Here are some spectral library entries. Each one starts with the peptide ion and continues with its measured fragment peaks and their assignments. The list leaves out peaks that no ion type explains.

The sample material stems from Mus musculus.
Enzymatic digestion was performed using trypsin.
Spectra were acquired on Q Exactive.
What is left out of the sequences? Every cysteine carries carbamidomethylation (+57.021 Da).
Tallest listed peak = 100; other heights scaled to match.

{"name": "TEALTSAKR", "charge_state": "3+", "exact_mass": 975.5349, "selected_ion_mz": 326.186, "mz": [74.061, 84.045, 84.081, 86.097, 102.055, 112.087, 141.065, 157.133, 158.092, 159.076, 171.076, 173.092, 175.119, 183.076, 185.128, 187.143, 189.086, 201.086, 203.102, 213.087, 215.140, 231.097, 231.145, 272.662, 281.668, 286.184, 303.212, 329.205, 338.213, 374.251, 461.281, 562.330, 675.408], "RelativeIntensity": [72, 41, 21, 100, 18, 4, 4, 44, 5, 6, 6, 11, 37, 7, 6, 6, 9, 11, 37, 4, 4, 8, 6, 6, 18, 4, 4, 4, 7, 16, 35, 54, 7], "ion": ["a1", "Imm-E-18", "Imm-K-17", "Imm-L/I", "Imm-E", "Imm-R-17", "SA-18 internal", "AL-28 internal", "y1-17", "SA internal", "TS-18 internal", "EA-28 internal", "y1", "EA-18 internal", "AL internal", "LT-28 internal", "TS internal", "EA internal", "a2", "b2-18", "LT internal", "b2", "y4^2", "y5-18^2", "y5^2", "y2-17", "y2", "y6-18^2", "y6^2", "y3", "y4", "y5", "y6"]}
Probability: 99%